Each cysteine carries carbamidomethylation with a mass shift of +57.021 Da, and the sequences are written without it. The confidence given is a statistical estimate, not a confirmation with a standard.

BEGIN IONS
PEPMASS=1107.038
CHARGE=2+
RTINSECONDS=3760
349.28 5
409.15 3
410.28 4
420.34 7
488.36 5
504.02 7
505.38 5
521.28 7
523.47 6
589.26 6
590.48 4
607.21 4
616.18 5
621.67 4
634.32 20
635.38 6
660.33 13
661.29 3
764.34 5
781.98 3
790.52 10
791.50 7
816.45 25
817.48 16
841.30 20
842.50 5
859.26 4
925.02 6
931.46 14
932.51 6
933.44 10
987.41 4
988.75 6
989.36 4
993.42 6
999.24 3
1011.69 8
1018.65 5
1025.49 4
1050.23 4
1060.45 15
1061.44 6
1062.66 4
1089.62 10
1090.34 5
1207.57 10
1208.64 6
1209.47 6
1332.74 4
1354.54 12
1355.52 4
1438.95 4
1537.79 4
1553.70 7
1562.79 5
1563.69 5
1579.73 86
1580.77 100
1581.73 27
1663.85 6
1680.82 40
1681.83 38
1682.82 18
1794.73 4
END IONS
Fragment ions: y3 +AYR at 409.15 | y5 +HN at 660.33 | y7 +GV at 816.45 | y8 +D at 931.46 | y9 +E at 1060.45 | y10 +F at 1207.57 | y11 +F at 1354.54 | y13 +PQ at 1579.73 | y13++ at 790.52 | y14 +T at 1680.82 | y16++ +AI at 933.44 | b3 +GYQ at 349.28 | b4 +A at 420.34 | b6 +IT at 634.32 | b14 at 1553.70 | y13-NH3 at 1562.79 | y14-NH3 at 1663.85 | b6-H2O at 616.18 | b8-H2O or y14++ at 841.30 | b6 13C at 635.38 | y5 13C at 661.29 | y7 13C at 817.48 | y8 13C at 932.51 | y9 13C at 1061.44 | y10 13C at 1208.64 | y11 13C at 1355.52 | y13-NH3 13C at 1563.69 | y13 13C at 1580.77 | y14 13C at 1681.83
Sequence: GYQAITPQFFEDGVHNAYR
Match probability: 99%
Mods: none; Formula: C101H141N27O30; Calculated mass: 2212.0338 Da; Intensity explained: 70%; Bond coverage: 11 of 18; Neutral mass: 2212.061 Da

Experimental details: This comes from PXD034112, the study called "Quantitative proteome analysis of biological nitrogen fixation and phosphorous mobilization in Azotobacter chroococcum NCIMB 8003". Cells washed in phosphate buffer, sonicated, proteins precipitated with 2D Clean-Up kit, resuspended in urea buffer; label-free LC-MS/MS on Orbitrap Fusion. Recorded for this sample: organism: Azotobacter chroococcum; strain: NCIMB 8003; material: cells. Peptides were produced with trypsin as the protease. Note that the data were acquired on Orbitrap Fusion with CID fragmentation. MS2 resolution: low (0.5 m/z tolerance).